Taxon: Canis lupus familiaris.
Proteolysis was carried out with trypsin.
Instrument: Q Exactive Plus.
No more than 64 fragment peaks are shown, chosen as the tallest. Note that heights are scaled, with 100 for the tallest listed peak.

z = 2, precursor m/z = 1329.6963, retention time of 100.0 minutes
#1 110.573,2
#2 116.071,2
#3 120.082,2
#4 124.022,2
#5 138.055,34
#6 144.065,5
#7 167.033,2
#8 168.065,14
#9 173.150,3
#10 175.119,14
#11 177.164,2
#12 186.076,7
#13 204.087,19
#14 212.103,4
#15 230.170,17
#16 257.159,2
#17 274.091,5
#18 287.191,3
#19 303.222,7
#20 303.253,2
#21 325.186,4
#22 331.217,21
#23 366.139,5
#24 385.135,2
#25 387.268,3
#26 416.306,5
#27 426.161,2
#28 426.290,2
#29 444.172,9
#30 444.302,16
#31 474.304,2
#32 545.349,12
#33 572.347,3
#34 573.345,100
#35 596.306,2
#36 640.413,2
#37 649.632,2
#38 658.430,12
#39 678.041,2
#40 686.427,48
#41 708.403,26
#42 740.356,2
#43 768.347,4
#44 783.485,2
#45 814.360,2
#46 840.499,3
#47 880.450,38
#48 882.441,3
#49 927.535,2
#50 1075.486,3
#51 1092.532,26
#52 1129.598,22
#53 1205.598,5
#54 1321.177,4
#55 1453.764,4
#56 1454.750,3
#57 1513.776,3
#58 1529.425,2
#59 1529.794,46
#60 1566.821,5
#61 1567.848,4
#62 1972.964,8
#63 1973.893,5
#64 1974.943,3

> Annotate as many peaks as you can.
ion	m/z
imm(F)	120.082
y1	175.119
PN internal	212.103
tag ion	230.170
y2-NH3	257.159
a1	303.222
PNI internal	325.186
b1	331.217
PDGD internal	385.135
y3	387.268
a2	416.306
b2-H2O	426.290
PGSSD internal	444.172
b2	444.302
y4	474.304
a3	545.349
b3	573.345
a4	658.430
b4	686.427
y6	708.403
b5	783.485
b6	840.499
y8	880.450
b7	927.535
y10	1092.532
b9	1129.598
precursor-NH3 2+	1321.177
b12	1453.764
y14	1529.794
y19	1972.964

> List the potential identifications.
  (+229.16)-TLEIPGSSDPNIIPDGDFSSLVR, confident

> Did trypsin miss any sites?
None were missed.

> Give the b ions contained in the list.
b1, b2, b3, b4, b5, b6, b7, b9 and b12.

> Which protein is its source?
C4a anaphylatoxin (LOC481722, A0A8P0PB17), residues 1111 to 1133 (not unique: other genes encoding it, 1).